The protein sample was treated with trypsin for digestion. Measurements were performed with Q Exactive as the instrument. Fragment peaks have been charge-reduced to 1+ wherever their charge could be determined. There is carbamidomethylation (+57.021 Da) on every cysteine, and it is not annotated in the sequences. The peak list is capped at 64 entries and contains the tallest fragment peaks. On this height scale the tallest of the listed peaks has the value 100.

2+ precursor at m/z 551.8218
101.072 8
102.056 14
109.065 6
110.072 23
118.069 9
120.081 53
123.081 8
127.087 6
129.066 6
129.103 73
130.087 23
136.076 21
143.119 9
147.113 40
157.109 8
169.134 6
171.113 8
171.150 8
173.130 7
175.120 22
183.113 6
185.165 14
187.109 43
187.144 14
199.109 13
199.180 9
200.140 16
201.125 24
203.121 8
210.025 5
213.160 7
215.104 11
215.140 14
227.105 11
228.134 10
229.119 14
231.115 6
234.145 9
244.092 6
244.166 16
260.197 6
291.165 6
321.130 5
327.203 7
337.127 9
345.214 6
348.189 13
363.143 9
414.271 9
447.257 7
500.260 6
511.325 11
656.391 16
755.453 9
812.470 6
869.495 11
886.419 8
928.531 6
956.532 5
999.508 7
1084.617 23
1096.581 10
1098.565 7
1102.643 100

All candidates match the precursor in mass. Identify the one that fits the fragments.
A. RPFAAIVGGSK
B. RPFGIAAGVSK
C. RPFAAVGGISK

Select A (RPFAAIVGGSK). Compare the matched b and y ions: 10 for A, 4 for B and 4 for C.

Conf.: very high, 99%
Assignments:
120.081 → F immonium
129.103 → y1-H2O
130.087 → y1-NH3
147.113 → y1
234.145 → y2
291.165 → y3
327.203 → IVGG internal
348.189 → y4
447.257 → y5
656.391 → b6
755.453 → b7
812.470 → b8
869.495 → b9
928.531 → y10-H2O
956.532 → b10
1102.643 → prec